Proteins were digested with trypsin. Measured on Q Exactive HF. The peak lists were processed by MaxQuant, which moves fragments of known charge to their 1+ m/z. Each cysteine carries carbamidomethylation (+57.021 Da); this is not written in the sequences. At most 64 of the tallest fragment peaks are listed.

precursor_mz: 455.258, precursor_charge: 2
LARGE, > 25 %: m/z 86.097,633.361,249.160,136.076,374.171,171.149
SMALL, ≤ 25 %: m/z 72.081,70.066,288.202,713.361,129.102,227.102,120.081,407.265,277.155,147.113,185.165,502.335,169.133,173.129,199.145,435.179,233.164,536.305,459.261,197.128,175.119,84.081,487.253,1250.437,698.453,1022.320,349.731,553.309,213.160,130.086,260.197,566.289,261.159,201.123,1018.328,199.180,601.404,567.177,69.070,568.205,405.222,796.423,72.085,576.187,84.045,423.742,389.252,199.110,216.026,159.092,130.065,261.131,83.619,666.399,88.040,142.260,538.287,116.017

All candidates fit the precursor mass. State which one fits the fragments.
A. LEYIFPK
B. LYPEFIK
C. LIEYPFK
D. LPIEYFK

Answer: B
Count of matched b and y ions: 2 for A, 7 for B, 2 for C and 2 for D.

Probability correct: 99%
Peak assignments:
  70.066 immonium P
  84.045 immonium E-H2O
  84.081 immonium K-NH3
  86.097 immonium L/I
  120.081 immonium F
  129.102 y1-H2O
  130.086 y1-NH3
  136.076 immonium Y
  147.113 y1
  199.110 PE-CO internal
  227.102 PE internal
  233.164 FI-CO internal
  249.160 a2
  260.197 y2
  261.159 FI internal
  277.155 b2
  374.171 PEF internal
  389.252 y3-H2O
  407.265 y3
  487.253 PEFI internal
  536.305 y4
  633.361 y5
  796.423 y6